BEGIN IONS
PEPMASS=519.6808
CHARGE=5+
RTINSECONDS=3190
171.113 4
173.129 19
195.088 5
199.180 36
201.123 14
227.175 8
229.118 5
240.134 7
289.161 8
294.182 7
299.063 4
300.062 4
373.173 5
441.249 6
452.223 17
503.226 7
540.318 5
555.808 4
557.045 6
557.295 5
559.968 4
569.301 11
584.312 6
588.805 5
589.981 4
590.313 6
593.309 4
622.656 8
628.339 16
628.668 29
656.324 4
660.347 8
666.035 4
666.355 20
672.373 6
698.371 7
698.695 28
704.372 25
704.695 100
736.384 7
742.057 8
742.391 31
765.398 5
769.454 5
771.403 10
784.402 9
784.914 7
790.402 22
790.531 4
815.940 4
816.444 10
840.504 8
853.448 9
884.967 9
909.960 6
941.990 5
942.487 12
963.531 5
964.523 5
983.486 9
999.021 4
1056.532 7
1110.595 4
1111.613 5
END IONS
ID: LLGSIDIDHTQYKFGHTKVFFK
Posterior probability: 0.99
PTMs: none
Elemental formula: C123H184N30O32
Monoisotopic mass: 2593.3693 Da
Bond coverage: 12 of 21
Observed mass: 2593.368 Da
Identified fragments: 294.18 -> y(2); 441.25 -> y(3); 540.32 -> y(4); 769.45 -> y(6); 963.53 -> y(8); 1110.60 -> y(9); 555.81 -> y(9)²⁺; 815.94 -> y(13)²⁺; 589.98 -> y(14)³⁺; 941.99 -> y(15)²⁺; 704.37 -> y(17)³⁺; 742.06 -> y(18)³⁺; 227.18 -> b(2); 964.52 -> b(9); 588.81 -> b(11)-NH3²⁺; 199.18 -> a(2); 590.31 -> y(14)³⁺ M+1

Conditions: The sample was prepared from Mus musculus. The sample: material: tibialis anterior muscle (pooled); extract: diGly (K-ε-GG) ubiquitin remnant peptide enrichment. The proteins had been digested by trypsin. MS/MS on Orbitrap Fusion Lumos, fragmentation by HCD.